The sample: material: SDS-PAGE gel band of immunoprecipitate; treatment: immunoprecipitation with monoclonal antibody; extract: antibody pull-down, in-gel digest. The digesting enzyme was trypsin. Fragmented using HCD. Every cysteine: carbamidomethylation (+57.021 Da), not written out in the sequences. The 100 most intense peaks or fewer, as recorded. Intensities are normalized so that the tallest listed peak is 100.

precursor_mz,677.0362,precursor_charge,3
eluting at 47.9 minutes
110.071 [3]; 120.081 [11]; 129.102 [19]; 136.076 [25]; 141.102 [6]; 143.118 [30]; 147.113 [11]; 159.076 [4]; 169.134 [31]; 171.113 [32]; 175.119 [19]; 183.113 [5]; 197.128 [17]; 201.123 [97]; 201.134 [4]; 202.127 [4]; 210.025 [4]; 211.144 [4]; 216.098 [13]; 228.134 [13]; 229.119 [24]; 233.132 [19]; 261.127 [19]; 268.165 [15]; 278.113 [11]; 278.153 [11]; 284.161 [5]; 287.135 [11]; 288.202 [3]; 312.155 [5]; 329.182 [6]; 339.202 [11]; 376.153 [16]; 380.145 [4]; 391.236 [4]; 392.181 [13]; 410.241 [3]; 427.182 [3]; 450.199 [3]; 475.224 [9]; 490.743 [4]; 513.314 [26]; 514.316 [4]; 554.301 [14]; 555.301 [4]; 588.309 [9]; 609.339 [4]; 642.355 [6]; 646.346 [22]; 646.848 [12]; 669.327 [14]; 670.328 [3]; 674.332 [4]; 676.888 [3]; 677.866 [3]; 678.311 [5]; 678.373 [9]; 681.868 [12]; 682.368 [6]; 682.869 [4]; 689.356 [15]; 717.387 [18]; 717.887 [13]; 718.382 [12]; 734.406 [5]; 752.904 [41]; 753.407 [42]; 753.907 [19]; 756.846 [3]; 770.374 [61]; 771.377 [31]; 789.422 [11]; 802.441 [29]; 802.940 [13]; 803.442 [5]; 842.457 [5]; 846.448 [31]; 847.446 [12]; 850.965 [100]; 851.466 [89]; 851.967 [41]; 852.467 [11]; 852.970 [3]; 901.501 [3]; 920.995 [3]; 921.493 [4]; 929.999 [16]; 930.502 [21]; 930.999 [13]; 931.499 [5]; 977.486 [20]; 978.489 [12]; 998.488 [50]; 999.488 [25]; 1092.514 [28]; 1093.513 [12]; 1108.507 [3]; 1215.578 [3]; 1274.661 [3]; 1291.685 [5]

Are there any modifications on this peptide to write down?
The answer is no.

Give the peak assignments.
| m/z | ion |
|---|---|
| 850.965 | y17^2 |
| 851.466 | y17^2 iso1 |
| 753.407 | y15^2 iso1 |
| 752.904 | y15^2 |
| 851.967 | y17^2 iso2 |
| 171.113 | b2 |
| 143.118 | a2 |
| 802.441 | y16^2 |
| 646.346 | y12^2 |
| 930.502 | y19^2 iso1 |
| 753.907 | y15^2 iso2 |
| 175.119 | y1 |
| 717.387 | y14^2 |
| 929.999 | y19^2 |
| 268.165 | int(PVA) |
| 717.887 | y14^2 iso1 |
| 802.940 | y16^2 iso1 |
| 930.999 | y19^2 iso2 |
| 228.134 | b3 |
| 681.868 | y13^2 |
| 646.848 | y12^2 iso1 |
| 120.081 | imm(F) |
| 852.467 | y17^2 iso3 |
| 339.202 | int(PVAA) |
| 329.182 | b4 |
| 682.368 | y13^2 iso1 |
| 1291.685 | y12 |
| 803.442 | y16^2 iso2 |
| 931.499 | y19^2 iso3 |
| 842.457 | y17-NH3^2 |
| 921.493 | y19-NH3^2 |
| 682.869 | y13^2 iso2 |
| 920.995 | y19-H2O^2 |
| 410.241 | int(PVAAA) |
| 1274.661 | y12-NH3 |

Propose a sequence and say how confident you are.
AVGTPVAAAPSSGFAPGFLRR
Reliability: confident

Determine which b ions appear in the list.
b2, b3 and b4.

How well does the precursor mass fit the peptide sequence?
Theoretical m/z = 677.0374, thus error = -1.8 ppm.